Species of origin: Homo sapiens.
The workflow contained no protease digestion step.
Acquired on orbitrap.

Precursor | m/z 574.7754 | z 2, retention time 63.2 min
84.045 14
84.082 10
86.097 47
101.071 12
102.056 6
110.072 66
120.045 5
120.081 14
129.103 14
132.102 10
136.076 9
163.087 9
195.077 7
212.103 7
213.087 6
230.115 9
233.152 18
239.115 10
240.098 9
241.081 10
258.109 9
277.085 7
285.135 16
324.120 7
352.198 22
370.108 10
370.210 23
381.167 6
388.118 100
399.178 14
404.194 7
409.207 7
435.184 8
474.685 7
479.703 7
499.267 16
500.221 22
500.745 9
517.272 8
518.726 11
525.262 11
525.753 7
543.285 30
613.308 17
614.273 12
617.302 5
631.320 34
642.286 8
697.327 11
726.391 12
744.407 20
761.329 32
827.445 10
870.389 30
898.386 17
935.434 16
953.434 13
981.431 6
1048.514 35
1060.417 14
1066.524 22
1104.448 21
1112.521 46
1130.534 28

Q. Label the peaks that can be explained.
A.
132.102: y1 +I
233.152: y2 +T
370.210: y3 +H
631.320: y5 +NF
744.407: y6 +I
258.109: b2 +QE
352.198: y3-18
499.267: y4-18
613.308: y5-18
726.391: y6-18
827.445: y7-64
240.098: b2-18
241.081: b2-17
388.118: b3-17
500.221: b4-18
761.329: b6-18
898.386: b7-18
101.071: a1
230.115: a2
239.115: internal-HT
277.085: internal-EM[+15.9949]
285.135: internal-FH
399.178: internal-NFH
84.045: immonium E-18
86.097: immonium L/I
102.056: immonium E
110.072: immonium H
120.081: immonium F

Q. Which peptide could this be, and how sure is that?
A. QEM[+15.9949]INFHTI
Match probability: 99%

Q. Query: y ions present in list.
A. y1, y2, y3, y5 and y6.

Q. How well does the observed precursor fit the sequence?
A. The theoretical m/z is 574.7739, which gives an error of +2.7 ppm.

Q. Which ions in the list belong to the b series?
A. b2.